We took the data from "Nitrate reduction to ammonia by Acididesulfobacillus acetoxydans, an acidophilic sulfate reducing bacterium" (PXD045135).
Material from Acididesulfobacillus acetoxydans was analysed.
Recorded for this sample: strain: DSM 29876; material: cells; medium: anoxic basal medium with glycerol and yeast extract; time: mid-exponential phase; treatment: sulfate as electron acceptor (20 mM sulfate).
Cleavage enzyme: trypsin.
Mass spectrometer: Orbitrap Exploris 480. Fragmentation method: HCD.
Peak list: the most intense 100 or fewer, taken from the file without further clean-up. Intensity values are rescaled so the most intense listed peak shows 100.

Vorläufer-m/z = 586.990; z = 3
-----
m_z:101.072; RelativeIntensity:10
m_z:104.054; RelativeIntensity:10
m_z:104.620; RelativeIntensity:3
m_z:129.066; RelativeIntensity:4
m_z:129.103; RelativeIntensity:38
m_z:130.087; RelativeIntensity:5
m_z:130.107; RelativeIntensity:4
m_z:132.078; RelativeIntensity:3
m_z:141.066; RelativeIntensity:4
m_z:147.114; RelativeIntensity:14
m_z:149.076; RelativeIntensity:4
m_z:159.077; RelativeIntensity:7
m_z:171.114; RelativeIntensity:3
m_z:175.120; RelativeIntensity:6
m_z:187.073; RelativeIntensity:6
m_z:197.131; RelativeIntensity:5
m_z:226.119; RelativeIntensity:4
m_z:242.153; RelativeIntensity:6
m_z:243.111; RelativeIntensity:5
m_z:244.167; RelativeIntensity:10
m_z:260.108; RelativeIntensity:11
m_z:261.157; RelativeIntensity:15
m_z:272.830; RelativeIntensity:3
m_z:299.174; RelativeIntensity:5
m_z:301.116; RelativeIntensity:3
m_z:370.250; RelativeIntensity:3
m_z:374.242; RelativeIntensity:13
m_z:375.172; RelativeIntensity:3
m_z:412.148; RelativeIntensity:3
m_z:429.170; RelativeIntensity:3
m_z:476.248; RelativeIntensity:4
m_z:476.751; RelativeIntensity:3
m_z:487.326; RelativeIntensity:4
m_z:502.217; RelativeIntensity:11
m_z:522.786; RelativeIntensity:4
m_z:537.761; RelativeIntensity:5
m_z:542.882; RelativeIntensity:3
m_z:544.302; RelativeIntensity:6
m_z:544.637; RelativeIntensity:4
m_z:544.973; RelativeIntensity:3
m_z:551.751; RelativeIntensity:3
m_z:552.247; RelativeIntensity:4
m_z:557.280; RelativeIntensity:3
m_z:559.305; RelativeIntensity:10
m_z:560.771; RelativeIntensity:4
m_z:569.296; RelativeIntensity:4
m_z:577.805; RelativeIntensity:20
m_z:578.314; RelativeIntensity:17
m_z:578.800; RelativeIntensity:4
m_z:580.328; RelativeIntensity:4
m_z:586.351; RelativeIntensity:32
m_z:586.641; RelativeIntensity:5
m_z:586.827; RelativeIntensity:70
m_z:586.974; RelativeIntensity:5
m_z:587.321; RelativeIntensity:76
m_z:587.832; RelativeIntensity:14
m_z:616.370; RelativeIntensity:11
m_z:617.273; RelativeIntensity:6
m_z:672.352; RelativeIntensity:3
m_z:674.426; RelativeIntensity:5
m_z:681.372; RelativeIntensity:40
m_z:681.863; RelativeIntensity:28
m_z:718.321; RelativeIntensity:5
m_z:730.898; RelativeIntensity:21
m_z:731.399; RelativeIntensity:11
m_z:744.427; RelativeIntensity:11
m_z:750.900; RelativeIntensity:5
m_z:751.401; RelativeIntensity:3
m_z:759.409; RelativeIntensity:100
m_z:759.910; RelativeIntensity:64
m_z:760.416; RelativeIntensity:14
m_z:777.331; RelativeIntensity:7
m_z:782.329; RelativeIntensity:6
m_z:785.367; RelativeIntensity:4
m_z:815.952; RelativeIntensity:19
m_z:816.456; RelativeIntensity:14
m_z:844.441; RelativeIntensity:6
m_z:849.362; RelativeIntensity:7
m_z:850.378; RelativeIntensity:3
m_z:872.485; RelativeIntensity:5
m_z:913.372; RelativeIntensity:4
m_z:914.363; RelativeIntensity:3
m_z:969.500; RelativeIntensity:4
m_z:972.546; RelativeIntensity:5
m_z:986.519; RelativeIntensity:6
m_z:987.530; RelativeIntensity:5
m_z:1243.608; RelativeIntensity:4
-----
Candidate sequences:
  GALGVSDRGNSAASQLKK [very high, 99%]
Modifications: none | Elemental formula: C72H127N25O26 | Calculated monoisotopic mass: 1757.9384 Da | Bonds covered: 9 of 17 | Residues whose order the peaks leave open: G1-A2, S6-D7, R8-A12, Q15-K17
Fragment ions: 101.072 [a2], 129.066 [b2], 129.103 [y1-H2O], 130.087 [y1-NH3], 130.107 [y1-H2O M+1], 141.066 [internal SA-H2O], 147.114 [y1], 159.077 [internal SA], 171.114 [internal LG], 242.153 [b3], 299.174 [b4], 370.250 [internal QLK], 544.302 [y16 3+], 544.637 [y16 3+ M+1], 544.973 [y16 3+ M+2], 578.800 [b13 2+], 580.328 [y11 2+], 672.352 [y13-H2O 2+], 674.426 [y6], 681.372 [y13 2+], 730.898 [y14 2+], 731.399 [y14 2+ M+1], 750.900 [y15-NH3 2+], 751.401 [y15-NH3 2+ M+1], 759.409 [y15 2+], 759.910 [y15 2+ M+1], 760.416 [y15 2+ M+2], 815.952 [y16 2+], 816.456 [y16 2+ M+1], 986.519 [y10-NH3], 987.530 [y10-NH3 M+1], 1243.608 [b14]
Apparently also in the isolation window: GENQQEILNK [z=2] - 187.073 [b2], 261.157 [y2], 301.116 [b3], 374.242 [y3], 487.326 [y4], 616.370 [y5], 744.427 [y6], 872.485 [y7]